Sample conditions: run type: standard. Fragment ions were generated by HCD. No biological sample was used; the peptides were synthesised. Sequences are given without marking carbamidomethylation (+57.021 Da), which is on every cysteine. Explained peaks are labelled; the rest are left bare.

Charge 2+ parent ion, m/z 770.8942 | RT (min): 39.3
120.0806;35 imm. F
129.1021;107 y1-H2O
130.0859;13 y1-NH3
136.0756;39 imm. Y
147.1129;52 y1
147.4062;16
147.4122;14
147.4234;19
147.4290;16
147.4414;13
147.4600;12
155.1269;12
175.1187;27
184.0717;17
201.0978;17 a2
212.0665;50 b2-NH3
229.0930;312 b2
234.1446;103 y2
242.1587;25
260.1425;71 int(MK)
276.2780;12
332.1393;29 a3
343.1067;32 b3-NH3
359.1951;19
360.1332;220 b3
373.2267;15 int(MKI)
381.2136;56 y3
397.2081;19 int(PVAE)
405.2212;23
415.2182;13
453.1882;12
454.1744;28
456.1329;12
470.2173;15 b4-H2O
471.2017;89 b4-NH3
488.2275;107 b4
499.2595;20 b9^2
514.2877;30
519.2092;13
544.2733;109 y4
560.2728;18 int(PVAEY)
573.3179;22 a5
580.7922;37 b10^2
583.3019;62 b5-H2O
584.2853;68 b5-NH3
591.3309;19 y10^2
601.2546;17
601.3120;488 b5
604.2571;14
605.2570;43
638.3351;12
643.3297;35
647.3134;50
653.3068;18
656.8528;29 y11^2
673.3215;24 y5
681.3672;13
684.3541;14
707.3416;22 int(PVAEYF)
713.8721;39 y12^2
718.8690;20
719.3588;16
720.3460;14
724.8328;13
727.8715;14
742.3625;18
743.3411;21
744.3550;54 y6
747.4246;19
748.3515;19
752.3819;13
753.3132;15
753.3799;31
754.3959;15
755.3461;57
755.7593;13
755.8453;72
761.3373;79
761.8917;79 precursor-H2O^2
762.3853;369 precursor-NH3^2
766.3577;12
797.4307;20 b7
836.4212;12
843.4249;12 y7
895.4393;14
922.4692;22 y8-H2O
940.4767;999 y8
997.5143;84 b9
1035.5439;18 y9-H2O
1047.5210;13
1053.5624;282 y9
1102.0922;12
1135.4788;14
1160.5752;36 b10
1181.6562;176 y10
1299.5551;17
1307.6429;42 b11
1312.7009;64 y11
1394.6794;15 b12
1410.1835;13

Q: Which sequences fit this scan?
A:
* NNMKIPVAEYFSK (99%)

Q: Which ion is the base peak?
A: m/z 940.4767 = y8; the last 8 residues (PVAEYFSK), charge 1+.

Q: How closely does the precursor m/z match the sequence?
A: The mass error is -1.1 ppm, as the calculated m/z is 770.8951.

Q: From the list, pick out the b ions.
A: b2, b3, b4, b5, b7, b9, b10, b11 and b12.